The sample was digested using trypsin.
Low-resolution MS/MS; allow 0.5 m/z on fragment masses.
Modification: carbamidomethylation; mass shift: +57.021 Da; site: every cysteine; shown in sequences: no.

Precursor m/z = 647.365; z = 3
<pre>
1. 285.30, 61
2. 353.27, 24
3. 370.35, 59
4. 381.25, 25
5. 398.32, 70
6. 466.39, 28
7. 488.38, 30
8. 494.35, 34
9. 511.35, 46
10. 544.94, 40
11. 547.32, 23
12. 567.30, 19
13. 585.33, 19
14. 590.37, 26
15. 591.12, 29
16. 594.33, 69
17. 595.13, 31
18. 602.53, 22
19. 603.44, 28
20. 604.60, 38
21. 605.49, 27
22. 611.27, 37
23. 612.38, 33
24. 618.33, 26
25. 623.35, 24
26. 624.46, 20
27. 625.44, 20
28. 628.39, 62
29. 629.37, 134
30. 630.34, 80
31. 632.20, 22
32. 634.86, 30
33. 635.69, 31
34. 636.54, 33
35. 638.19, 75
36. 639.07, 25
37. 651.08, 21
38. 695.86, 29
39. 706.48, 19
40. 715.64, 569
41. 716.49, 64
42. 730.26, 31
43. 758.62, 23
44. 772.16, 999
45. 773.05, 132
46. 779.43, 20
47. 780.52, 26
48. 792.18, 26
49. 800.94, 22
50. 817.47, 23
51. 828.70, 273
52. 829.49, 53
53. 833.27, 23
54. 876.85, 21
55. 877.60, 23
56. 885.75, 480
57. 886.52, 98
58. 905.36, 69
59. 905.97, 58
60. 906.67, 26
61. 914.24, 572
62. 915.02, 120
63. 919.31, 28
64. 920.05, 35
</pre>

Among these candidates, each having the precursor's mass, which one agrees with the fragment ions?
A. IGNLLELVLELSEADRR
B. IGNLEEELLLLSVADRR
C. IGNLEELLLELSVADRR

Final answer: A, IGNLLELVLELSEADRR.

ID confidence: 0.99
Matched peaks:
mz,ion
285.30,b3
398.32,b4
511.35,b5
629.37,y5-NH3
715.64,y12++
772.16,y13++
828.70,y14++
885.75,y15++
914.24,y16++